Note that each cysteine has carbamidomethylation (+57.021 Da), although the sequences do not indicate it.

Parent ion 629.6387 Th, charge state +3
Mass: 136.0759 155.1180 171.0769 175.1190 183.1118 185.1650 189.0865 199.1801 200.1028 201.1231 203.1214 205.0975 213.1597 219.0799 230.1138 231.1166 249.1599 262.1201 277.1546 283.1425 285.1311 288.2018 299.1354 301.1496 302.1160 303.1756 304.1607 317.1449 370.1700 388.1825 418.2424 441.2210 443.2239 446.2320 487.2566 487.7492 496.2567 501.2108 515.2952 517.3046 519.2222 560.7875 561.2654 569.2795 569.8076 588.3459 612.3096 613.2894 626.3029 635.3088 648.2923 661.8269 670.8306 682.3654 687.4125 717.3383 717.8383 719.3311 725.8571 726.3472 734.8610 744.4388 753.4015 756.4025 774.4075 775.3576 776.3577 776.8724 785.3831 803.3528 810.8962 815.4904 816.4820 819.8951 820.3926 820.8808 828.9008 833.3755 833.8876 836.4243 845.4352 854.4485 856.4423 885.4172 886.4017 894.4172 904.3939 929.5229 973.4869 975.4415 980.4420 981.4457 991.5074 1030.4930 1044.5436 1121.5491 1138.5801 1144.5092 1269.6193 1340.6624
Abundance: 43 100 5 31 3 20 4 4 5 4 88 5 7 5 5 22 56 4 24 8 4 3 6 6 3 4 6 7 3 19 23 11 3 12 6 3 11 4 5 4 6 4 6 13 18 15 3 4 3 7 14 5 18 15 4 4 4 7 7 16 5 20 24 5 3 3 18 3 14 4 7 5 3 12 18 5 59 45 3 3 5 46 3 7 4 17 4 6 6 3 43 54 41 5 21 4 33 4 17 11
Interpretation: VMSTQAMFHTALQHER
Assignment confidence: 99%
Other contenders: none in contention
Modified residues: none
Elemental formula: C80H127N25O24S2
Mass error: +0.8 ppm
Matched intensity: 48%
Bonds covered: 15 of 15
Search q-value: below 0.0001
Protein: Oxygenase subunit protein (FRAAL1810, Q0RPR9)
Residues: 43-58
Taxon: Frankia alni
Observed mass: 1885.894 Da
Residues the ladder does not order: none
Peak labels: {"171.0769": "int ST-H2O", "175.1190": "y1", "189.0865": "int ST", "200.1028": "int QA", "203.1214": "a2", "219.0799": "int MS", "230.1138": "int TQ", "231.1166": "b2", "283.1425": "int TQA-H2O", "299.1354": "int STQ-H2O", "301.1496": "int TQA", "304.1607": "y2", "317.1449": "int STQ", "388.1825": "int STQA", "441.2210": "y3", "487.2566": "y8-H2O²⁺", "487.7492": "y8-NH3²⁺", "496.2567": "y8²⁺", "560.7875": "y9-H2O²⁺", "569.2795": "y4", "626.3029": "y10-H2O²⁺", "635.3088": "y10²⁺", "661.8269": "y11-H2O²⁺", "670.8306": "y11²⁺", "682.3654": "y5", "725.8571": "y12-H2O²⁺", "726.3472": "y12-NH3²⁺", "734.8610": "y12²⁺", "753.4015": "y6", "776.8724": "y13-NH3²⁺", "785.3831": "y13²⁺", "819.8951": "y14-H2O²⁺", "820.3926": "y14-NH3²⁺", "828.9008": "y14²⁺", "854.4485": "y7", "885.4172": "y15-H2O²⁺", "894.4172": "y15²⁺", "991.5074": "y8", "1121.5491": "y9-NH3", "1138.5801": "y9", "1269.6193": "y10", "1340.6624": "y11"}
Looks chimeric with: VIDNAGVAAASLR/2 at m/z 628.85, with b2 213.1597, y2 288.2018, y6 588.3459, y7 687.4125, y8 744.4388, y10 929.5229, y11 1044.5436

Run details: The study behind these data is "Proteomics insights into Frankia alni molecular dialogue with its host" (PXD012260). Biological source: Frankia alni ACN14a. Sample conditions: strain: ACN14a. Digestion enzyme: trypsin. Instrument = Q Exactive.